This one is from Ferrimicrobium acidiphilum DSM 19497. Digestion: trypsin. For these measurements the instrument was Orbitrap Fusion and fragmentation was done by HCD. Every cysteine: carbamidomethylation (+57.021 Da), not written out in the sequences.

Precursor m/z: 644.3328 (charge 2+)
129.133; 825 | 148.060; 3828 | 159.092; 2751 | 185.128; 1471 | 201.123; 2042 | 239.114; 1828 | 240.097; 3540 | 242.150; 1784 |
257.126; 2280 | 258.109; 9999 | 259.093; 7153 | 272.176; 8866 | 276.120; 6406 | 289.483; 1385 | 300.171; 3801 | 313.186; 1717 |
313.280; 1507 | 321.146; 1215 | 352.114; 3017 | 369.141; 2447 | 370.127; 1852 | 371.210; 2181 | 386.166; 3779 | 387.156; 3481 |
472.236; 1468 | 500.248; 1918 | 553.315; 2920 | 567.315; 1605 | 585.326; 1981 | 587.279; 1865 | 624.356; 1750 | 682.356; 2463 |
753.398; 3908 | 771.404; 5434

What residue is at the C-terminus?
Glutamate, symbol E.

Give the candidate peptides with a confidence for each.
1) WIAESIALQQE, 99%

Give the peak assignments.
148.060 (y(1)); 159.092 (Imm-W); 185.128 (internal IA); 201.123 (internal SI); 242.150 (internal LQ); 257.126 (internal QQ); 258.109 (y(2)-H2O); 259.093 (y(2)-NH3); 272.176 (a(2)); 276.120 (y(2)); 300.171 (b(2)); 313.186 (internal ALQ); 371.210 (b(3)); 386.166 (y(3)-H2O); 387.156 (y(3)-NH3); 500.248 (b(4)); 587.279 (b(5)); 682.356 (b(6)-H2O); 753.398 (b(7)-H2O); 771.404 (b(7))

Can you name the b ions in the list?
b2, b3, b4, b5 and b7.